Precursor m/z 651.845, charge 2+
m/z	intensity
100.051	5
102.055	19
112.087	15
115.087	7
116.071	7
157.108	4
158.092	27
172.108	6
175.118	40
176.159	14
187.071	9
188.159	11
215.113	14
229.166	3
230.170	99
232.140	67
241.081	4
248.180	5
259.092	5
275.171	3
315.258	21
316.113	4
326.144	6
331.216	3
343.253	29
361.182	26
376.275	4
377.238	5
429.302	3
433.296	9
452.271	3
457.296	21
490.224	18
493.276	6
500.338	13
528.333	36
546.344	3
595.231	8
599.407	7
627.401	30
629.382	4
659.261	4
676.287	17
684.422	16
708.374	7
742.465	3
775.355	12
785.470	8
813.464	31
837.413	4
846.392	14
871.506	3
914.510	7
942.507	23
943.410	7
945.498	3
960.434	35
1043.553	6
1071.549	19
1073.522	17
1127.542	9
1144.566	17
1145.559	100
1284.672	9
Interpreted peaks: 102.055 = Imm-E, 112.087 = Imm-R-NH3, 157.108 = y1-H2O, 158.092 = y1-NH3, 175.118 = y1, 187.071 = int. GE, 215.113 = y2-NH3, 230.170 = cleaved tag, 232.140 = y2, 241.081 = int. EE-H2O, 259.092 = int. EE, 315.258 = a1, 316.113 = int. GEE, 343.253 = b1, 361.182 = y3, 429.302 = a2, 457.296 = b2, 490.224 = y4, 500.338 = a3, 528.333 = b3, 599.407 = a4, 627.401 = b4, 659.261 = y6-NH3, 676.287 = y6, 684.422 = b5, 775.355 = y7, 785.470 = a6, 813.464 = b6, 846.392 = y8, 914.510 = a7, 942.507 = b7, 943.410 = y9-NH3, 960.434 = y9, 1043.553 = a8, 1071.549 = b8
Matches:
1. [+229.1629]-LNAVGEEEGR (prob. 99%)
Modifications: a TMT 6/10/11-plex tag on the N-terminus; Explained intensity: 71%; Backbone bonds with an ion: 9 of 9; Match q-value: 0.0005

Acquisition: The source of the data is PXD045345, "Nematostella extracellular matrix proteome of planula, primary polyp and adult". Sample organism: Nematostella vectensis. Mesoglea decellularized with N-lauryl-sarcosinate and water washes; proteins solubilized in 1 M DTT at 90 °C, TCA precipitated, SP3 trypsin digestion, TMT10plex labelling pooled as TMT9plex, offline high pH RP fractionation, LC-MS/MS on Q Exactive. Conditions of this sample: material: decellularized mesoglea (extracellular matrix). Peptides were generated by digestion with trypsin. The spectra were recorded on Q Exactive.